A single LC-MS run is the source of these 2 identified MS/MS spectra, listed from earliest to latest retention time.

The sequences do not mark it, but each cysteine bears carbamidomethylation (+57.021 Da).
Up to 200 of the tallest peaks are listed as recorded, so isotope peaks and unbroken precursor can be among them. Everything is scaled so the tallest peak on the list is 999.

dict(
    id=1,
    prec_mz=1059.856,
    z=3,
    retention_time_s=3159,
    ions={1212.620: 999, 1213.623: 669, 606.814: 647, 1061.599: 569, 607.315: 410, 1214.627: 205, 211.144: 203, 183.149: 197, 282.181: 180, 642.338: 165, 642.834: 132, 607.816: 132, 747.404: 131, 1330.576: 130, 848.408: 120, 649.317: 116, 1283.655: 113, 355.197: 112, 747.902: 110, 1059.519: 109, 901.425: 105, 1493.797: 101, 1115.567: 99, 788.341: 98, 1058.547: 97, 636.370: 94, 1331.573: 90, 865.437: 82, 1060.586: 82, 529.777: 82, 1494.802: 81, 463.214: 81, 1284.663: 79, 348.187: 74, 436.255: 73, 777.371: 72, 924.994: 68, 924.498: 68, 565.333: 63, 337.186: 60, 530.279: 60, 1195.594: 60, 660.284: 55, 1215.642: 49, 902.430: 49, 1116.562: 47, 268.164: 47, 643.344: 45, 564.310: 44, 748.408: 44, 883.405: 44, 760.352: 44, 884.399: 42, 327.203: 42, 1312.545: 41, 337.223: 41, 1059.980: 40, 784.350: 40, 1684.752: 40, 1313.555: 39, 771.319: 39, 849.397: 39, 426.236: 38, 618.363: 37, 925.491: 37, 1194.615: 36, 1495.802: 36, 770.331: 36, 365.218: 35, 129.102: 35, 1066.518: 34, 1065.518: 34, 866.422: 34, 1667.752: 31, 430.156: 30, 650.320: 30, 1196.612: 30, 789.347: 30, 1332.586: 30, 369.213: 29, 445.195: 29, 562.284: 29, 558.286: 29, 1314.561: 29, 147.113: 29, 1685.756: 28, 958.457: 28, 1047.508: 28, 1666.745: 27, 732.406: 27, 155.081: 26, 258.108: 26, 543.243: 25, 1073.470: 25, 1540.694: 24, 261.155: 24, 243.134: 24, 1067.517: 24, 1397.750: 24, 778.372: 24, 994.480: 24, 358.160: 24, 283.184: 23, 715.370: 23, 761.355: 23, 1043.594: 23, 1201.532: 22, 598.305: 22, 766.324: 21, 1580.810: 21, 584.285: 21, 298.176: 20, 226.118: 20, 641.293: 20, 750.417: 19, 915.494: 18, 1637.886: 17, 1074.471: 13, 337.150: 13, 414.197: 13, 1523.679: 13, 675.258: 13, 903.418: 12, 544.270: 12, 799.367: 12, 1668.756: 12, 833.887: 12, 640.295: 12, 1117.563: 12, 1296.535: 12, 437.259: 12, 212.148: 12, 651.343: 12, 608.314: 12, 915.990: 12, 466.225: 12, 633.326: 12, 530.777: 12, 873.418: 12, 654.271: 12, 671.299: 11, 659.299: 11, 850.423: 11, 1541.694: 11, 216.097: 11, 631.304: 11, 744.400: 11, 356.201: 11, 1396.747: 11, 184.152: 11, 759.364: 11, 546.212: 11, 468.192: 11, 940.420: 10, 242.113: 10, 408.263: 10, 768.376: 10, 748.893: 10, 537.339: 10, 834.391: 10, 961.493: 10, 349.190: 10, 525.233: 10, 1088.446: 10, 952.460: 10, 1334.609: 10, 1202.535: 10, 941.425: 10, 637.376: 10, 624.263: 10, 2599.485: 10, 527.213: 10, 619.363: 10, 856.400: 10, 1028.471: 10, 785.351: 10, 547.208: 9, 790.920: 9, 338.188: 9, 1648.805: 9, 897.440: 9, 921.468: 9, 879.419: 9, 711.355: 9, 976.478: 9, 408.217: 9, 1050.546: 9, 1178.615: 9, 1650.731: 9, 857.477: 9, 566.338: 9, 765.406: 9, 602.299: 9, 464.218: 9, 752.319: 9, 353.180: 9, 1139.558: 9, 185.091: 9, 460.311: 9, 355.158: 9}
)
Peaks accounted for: 147.11 is y1 +K | 261.16 is y2 +N | 348.19 is y3 +S | 463.21 is y4 +D | 562.28 is y5 +V | 649.32 is y6 +S | 777.37 is y7 +Q | 848.41 is y8 +A | 961.49 is y9 +L | 529.78 is y10 2+ +P | 1115.57 is y11 +G | 558.29 is y11 2+ | 1212.62 is y12 +P | 606.81 is y12 2+ | 1283.66 is y13 +A | 642.34 is y13 2+ | 1396.75 is y14 +L | 1493.80 is y15 +P | 747.40 is y15 2+ | 1580.81 is y16 +S | 790.92 is y16 2+ | 924.50 is y19 2+ +PLG | 243.13 is b2 +LE | 358.16 is b3 +D | 445.20 is b4 +S | 660.28 is b6 +SQ | 788.34 is b7 +Q | 901.43 is b8 +L | 958.46 is b9 +G | 1073.47 is b10 +D | 1201.53 is b11 +Q | 1330.58 is b12 +E | 1540.69 is b14 +PL | 1684.75 is b16 +GS | 129.10 is y1-H2O | 544.27 is y5-H2O | 631.30 is y6-H2O | 759.36 is y7-H2O | 760.35 is y7-NH3 | 1194.62 is y12-H2O | 598.31 is y12-NH3 2+ | 633.33 is y13-H2O 2+ | 915.49 is y19-H2O 2+ | 770.33 is b7-H2O | 771.32 is b7-NH3 | 883.41 is b8-H2O | 1523.68 is b14-NH3 | 1666.75 is b16-H2O | 1667.75 is b16-NH3 | 155.08 is internal PG | 183.15 is internal PL-CO | 185.09 is internal SP | 211.14 is internal PL | 216.10 is internal SQ | 226.12 is internal APG | 242.11 is internal GSP | 258.11 is internal QE | 268.16 is internal PLG | 282.18 is internal PLA | 298.18 is internal SPL | 337.15 is internal QEP-H2O | 355.16 is internal QEP | 355.20 is internal PLGS | 365.22 is internal PGPL | 369.21 is internal SPLA | 414.20 is internal QLGD | 430.16 is internal GDQE | 436.26 is internal PLAPG | 564.31 is internal PGPLAQ | 565.33 is internal PLGSPL | 184.15 is internal PL-CO isotope | 212.15 is internal PL isotope | 283.18 is internal PLA isotope | 349.19 is y3 isotope | 356.20 is internal PLGS isotope | 437.26 is internal PLAPG isotope | 464.22 is y4 isotope | 530.28 is y10 2+ isotope | 530.78 is y10 2+ 2nd isotope | 566.34 is internal PLGSPL isotope | 607.32 is y12 2+ isotope | 607.82 is y12 2+ 2nd isotope | 608.31 is y12 2+ 3rd isotope | 642.83 is y13 2+ isotope | 650.32 is y6 isotope | 747.90 is y15 2+ isotope | 748.41 is y15 2+ 2nd isotope | 761.36 is y7-NH3 isotope | 778.37 is y7 isotope | 789.35 is b7 isotope | 902.43 is b8 isotope | 915.99 is y19-H2O 2+ isotope | 924.99 is y19 2+ isotope | 925.49 is y19 2+ 2nd isotope | 1074.47 is b10 isotope | 1116.56 is y11 isotope | 1117.56 is y11 2nd isotope | 1202.54 is b11 isotope | 1213.62 is y12 isotope | 1214.63 is y12 2nd isotope | 1284.66 is y13 isotope | 1331.57 is b12 isotope | 1332.59 is b12 2nd isotope | 1494.80 is y15 isotope | 1495.80 is y15 2nd isotope | 1541.69 is b14 isotope | 1668.76 is b16-NH3 isotope | 1685.76 is b16 isotope
Proposed peptide: LEDSSQQLGDQEPLGSPLAPGPLAQSVDSNK
Conf.: 99%
Organism: Homo sapiens

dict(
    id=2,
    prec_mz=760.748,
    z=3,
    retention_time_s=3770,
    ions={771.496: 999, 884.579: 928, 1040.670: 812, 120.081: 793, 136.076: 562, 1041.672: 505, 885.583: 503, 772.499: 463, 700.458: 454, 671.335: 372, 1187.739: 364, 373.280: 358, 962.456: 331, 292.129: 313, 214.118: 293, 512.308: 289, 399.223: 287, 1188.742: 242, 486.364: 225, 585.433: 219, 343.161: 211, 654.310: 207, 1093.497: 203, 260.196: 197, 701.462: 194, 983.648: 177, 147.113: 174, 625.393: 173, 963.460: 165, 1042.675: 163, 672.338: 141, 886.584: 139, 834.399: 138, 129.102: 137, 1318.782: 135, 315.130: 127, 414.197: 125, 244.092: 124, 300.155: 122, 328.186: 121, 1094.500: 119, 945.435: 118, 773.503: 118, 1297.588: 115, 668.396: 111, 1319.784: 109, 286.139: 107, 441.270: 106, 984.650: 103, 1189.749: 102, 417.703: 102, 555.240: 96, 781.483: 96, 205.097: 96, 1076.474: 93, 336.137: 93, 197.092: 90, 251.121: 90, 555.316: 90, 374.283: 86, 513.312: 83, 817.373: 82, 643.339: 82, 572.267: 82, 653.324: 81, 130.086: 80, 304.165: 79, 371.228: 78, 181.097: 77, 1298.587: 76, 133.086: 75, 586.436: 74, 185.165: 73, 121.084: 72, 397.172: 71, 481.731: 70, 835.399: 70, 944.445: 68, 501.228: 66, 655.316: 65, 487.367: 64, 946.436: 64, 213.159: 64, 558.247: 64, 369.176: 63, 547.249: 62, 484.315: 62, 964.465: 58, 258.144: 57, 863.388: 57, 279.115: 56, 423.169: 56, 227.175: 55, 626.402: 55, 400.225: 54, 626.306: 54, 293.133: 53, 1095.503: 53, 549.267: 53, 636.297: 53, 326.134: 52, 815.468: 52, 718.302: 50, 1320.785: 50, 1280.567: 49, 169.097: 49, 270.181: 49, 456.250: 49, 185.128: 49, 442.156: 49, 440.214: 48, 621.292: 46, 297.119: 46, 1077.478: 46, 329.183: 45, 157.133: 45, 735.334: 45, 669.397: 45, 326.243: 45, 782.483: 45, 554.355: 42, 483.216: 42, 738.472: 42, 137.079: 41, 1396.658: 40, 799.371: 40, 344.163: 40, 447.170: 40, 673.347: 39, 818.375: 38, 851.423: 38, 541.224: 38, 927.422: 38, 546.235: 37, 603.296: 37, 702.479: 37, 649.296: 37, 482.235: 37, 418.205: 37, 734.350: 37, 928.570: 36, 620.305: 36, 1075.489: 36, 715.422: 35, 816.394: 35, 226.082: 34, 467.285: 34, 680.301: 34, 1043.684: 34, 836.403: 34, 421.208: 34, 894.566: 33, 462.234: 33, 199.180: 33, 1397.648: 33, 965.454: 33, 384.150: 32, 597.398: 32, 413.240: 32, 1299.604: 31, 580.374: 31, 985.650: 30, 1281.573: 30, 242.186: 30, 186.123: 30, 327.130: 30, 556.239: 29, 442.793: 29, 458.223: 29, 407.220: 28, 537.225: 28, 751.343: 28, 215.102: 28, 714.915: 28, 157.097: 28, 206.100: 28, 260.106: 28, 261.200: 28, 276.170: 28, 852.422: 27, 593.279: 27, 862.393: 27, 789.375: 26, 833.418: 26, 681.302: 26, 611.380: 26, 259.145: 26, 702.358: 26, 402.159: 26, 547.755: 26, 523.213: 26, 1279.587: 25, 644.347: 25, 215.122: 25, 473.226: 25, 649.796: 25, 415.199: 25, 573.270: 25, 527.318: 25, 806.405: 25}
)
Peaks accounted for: 147.11 is y1 +K | 260.20 is y2 +L | 373.28 is y3 +L | 486.36 is y4 +I | 585.43 is y5 +V | 700.46 is y6 +D | 771.50 is y7 +A | 884.58 is y8 +L | 442.79 is y8 2+ | 983.65 is y9 +V | 1040.67 is y10 +G | 1187.74 is y11 +F | 1318.78 is y12 +M | 214.12 is b2 +VN | 343.16 is b3 +E | 414.20 is b4 +A | 501.23 is b5 +S | 558.25 is b6 +G | 671.34 is b7 +L | 834.40 is b8 +Y | 962.46 is b9 +Q | 1093.50 is b10 +M | 1297.59 is b12 +FG | 1396.66 is b13 +V | 129.10 is y1-H2O | 130.09 is y1-NH3 | 242.19 is y2-H2O | 714.92 is y13-H2O 2+ | 197.09 is b2-NH3 | 326.13 is b3-NH3 | 397.17 is b4-NH3 | 483.22 is b5-H2O | 541.22 is b6-NH3 | 653.32 is b7-H2O | 654.31 is b7-NH3 | 816.39 is b8-H2O | 817.37 is b8-NH3 | 944.45 is b9-H2O | 945.44 is b9-NH3 | 1075.49 is b10-H2O | 1076.47 is b10-NH3 | 1279.59 is b12-H2O | 1280.57 is b12-NH3 | 186.12 is a2 | 643.34 is a7 | 806.41 is a8 | 157.10 is internal GV | 157.13 is internal LA-CO | 185.13 is internal LA | 185.17 is internal VL-CO | 199.18 is internal IL-CO | 205.10 is internal FG | 213.16 is internal VL | 215.10 is internal DV | 226.08 is internal NE-H2O | 227.18 is internal IL | 244.09 is internal NE | 251.12 is internal MF-CO | 258.14 is internal SGL | 260.11 is internal QM | 270.18 is internal GVL | 279.12 is internal MF | 286.14 is internal ADV | 292.13 is internal YQ | 297.12 is internal NEA-H2O | 300.16 is internal LAD | 304.17 is internal FGV | 315.13 is internal NEA | 326.24 is internal VIL | 328.19 is internal DVI | 329.18 is internal ASGL | 336.14 is internal MFG | 399.22 is internal VLAD | 402.16 is internal NEAS | 421.21 is internal SGLY | 423.17 is internal YQM | 441.27 is internal DVIL | 462.23 is internal GLYQ | 120.08 is immonium F | 136.08 is immonium Y | 121.08 is immonium F isotope | 137.08 is immonium Y isotope | 206.10 is internal FG isotope | 215.12 is b2 isotope | 261.20 is y2 isotope | 293.13 is internal YQ isotope | 344.16 is b3 isotope | 374.28 is y3 isotope | 400.23 is internal VLAD isotope | 415.20 is b4 isotope | 487.37 is y4 isotope | 586.44 is y5 isotope | 644.35 is a7 isotope | 655.32 is b7-NH3 isotope | 672.34 is b7 isotope | 673.35 is b7 2nd isotope | 701.46 is y6 isotope | 715.42 is y13-H2O 2+ isotope | 772.50 is y7 isotope | 773.50 is y7 2nd isotope | 818.38 is b8-NH3 isotope | 835.40 is b8 isotope | 836.40 is b8 2nd isotope | 885.58 is y8 isotope | 886.58 is y8 2nd isotope | 946.44 is b9-NH3 isotope | 963.46 is b9 isotope | 964.47 is b9 2nd isotope | 984.65 is y9 isotope | 985.65 is y9 2nd isotope | 1041.67 is y10 isotope | 1042.68 is y10 2nd isotope | 1043.68 is y10 3rd isotope | 1077.48 is b10-NH3 isotope | 1094.50 is b10 isotope | 1095.50 is b10 2nd isotope | 1188.74 is y11 isotope | 1189.75 is y11 2nd isotope | 1281.57 is b12-NH3 isotope | 1298.59 is b12 isotope | 1319.78 is y12 isotope | 1320.79 is y12 2nd isotope
Proposed peptide: VNEASGLYQMFGVLADVILLK
Conf.: 99%
Organism: Homo sapiens

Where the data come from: Source species: Homo sapiens. The proteins underwent trypsin digestion. Fragmentation by HCD.